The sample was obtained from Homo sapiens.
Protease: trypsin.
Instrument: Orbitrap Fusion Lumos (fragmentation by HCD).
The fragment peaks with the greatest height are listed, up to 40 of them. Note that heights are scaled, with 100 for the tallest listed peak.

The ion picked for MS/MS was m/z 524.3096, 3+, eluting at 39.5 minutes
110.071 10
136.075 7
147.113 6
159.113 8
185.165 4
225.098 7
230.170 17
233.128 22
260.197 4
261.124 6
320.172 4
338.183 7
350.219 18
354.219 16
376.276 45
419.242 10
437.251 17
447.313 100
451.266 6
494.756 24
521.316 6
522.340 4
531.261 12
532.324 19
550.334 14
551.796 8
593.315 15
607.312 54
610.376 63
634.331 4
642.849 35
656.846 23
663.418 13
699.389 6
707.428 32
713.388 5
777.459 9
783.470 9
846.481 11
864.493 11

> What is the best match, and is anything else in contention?
* VIHSILNSPYAK[+229.1629] - almost certain

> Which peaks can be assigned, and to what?
110.071	imm. H
136.075	imm. Y
185.165	a(2)
225.098	int. HS
230.170	whole tag
233.128	int. PY-CO
261.124	int. PY
320.172	int. IHS-H2O
338.183	int. IHS
350.219	b(3)
354.219	y(4)++
376.276	y(1)
419.242	b(4)-H2O
437.251	b(4)
447.313	y(2)
451.266	int. IHSI
522.340	a(5)
532.324	b(5)-H2O
550.334	b(5)
610.376	y(3)
663.418	b(6)
707.428	y(4)
777.459	b(7)
846.481	b(8)-H2O
864.493	b(8)

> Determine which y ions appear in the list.
y1, y2, y3 and y4.

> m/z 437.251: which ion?
The peak at m/z 437.251 belongs to b(4), i.e. the first 4 residues (VIHS), charge 1+.

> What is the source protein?
Tubulin gamma-2 chain (TUBG2, Q9NRH3), residues 73 to 84 (shared; other genes: 1).